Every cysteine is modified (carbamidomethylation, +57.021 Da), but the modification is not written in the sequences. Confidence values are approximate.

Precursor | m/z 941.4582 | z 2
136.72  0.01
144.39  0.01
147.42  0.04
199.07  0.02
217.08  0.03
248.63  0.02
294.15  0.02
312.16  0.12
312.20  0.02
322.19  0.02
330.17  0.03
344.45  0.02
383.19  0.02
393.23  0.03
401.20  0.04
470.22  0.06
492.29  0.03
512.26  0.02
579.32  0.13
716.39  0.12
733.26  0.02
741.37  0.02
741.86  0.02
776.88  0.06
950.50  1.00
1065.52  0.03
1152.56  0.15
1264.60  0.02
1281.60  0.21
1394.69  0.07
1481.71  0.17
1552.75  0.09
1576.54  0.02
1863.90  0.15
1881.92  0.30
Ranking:
1. ESIASLESDPHHSVAFR: 99%
Modified residues: none | Calculated monoisotopic mass: 1880.9017 Da | Error: +0.1 ppm | Intensity explained: 88% | Backbone bonds with an ion: 13 of 16 | Observed mass: 1880.902 Da | Order not shown by the fragments: E1-S2, P10-H11, F16-R17
Peak annotations:
136.72  0.01 ?
144.39  0.01 ?
147.42  0.04 ?
199.07  0.02 b2-H2O
217.08  0.03 b2
248.63  0.02 ?
294.15  0.02 ?
312.16  0.12 b3-H2O
312.20  0.02 ?
322.19  0.02 y2
330.17  0.03 b3
344.45  0.02 ?
383.19  0.02 b4-H2O
393.23  0.03 y3
401.20  0.04 b4
470.22  0.06 b5-H2O
492.29  0.03 y4
512.26  0.02 ?
579.32  0.13 y5
716.39  0.12 y6
733.26  0.02 ?
741.37  0.02 y13^2
741.86  0.02 y13^2 M+1
776.88  0.06 y14^2
950.50  1.00 y8
1065.52  0.03 y9
1152.56  0.15 y10
1264.60  0.02 ?
1281.60  0.21 y11
1394.69  0.07 y12
1481.71  0.17 y13
1552.75  0.09 y14
1576.54  0.02 ?
1863.90  0.15 ?
1881.92  0.30 p

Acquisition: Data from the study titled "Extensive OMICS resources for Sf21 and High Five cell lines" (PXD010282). The study covers Spodoptera frugiperda and Trichoplusia ni. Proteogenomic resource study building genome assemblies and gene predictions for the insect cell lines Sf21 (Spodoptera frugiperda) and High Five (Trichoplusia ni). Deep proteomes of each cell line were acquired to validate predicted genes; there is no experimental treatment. Conditions of this sample: strain: High Five; material: cells; extract: tryptic peptides, high pH reversed-phase prefractionated; method: MaxQuant Andromeda peak list, HCD FTMS. Proteins were cut into peptides with trypsin. The peak lists were processed by MaxQuant, which moves fragments of known charge to their 1+ m/z.